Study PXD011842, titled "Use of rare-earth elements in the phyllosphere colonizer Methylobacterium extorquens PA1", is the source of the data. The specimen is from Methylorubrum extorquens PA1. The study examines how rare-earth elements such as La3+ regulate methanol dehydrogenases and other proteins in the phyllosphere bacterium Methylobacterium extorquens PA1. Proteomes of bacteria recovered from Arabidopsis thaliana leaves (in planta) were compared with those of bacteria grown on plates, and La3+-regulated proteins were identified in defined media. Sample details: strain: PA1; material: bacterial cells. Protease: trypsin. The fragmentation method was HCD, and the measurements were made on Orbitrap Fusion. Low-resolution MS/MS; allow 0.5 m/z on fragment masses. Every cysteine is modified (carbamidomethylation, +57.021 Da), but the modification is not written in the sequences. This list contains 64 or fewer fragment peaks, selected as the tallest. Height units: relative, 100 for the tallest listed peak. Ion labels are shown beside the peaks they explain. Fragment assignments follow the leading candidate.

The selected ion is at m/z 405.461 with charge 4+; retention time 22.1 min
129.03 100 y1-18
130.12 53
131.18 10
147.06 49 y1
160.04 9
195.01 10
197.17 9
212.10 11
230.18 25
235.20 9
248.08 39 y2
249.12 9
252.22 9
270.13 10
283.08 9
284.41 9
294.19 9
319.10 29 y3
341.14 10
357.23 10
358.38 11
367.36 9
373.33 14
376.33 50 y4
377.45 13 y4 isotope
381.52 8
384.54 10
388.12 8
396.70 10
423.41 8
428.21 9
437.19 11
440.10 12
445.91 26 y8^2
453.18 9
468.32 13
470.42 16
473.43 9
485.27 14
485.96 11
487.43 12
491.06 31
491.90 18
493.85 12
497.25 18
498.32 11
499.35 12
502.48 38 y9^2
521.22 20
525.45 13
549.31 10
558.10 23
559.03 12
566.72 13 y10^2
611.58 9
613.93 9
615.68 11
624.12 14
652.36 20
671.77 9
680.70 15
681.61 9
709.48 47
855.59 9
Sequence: MKLNEIRDNEGATK
Confidence in the match: 0.99
Chemical formula: C66H115N21O24S; Calculated mass: 1617.8145 Da; Matched intensity: 33%; Cleavages seen: 7 of 13; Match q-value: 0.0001; Organism: Methylorubrum extorquens